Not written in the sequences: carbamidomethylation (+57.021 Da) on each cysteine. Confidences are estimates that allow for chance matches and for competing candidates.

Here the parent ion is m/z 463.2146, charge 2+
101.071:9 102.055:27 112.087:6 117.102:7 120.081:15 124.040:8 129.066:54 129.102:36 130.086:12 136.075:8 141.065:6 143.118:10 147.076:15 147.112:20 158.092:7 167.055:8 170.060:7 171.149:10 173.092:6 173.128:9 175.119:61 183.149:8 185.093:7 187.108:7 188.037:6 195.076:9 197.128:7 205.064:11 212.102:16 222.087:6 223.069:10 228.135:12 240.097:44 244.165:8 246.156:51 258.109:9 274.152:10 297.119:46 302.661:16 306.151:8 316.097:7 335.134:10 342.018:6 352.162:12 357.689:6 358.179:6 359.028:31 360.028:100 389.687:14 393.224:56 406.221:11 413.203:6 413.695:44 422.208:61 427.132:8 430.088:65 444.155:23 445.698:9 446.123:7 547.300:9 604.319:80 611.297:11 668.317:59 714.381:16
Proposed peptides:
- EQGM(+15.99)AFAR (confidence 98%)
Chemical formula: C38H60N12O13S
Explained intensity: 41%
Cleavages seen: 5 of 7
Taxon: Marchantia polymorpha
Peaks accounted for: {"101.071": "Q immonium", "102.055": "a(1)", "112.087": "R-NH3 immonium", "120.081": "F immonium", "158.092": "y(1)-NH3", "175.119": "y(1)", "240.097": "b(2)-H2O", "246.156": "y(2)", "258.109": "b(2)", "274.152": "y(5)-CH4SO^2+", "297.119": "b(3)-H2O", "306.151": "y(5)^2+", "393.224": "y(3)", "444.155": "b(4)-H2O", "547.300": "y(5)-CH4SO", "604.319": "y(6)-CH4SO", "611.297": "y(5)", "668.317": "y(6)"}

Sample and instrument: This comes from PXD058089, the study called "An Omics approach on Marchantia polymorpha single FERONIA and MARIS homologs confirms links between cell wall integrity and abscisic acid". The sample analysed here came from Marchantia polymorpha. The sample: run type: fraction series; material: thallus with rhizoids; pooled conditions: Tak-1, Tak-2, Mpfer-1, Mpmri-1; extract: strong cation exchange fractionation; fraction: SCX fraction 5. The enzyme used for digestion was trypsin. Measured on Q Exactive Plus (HCD).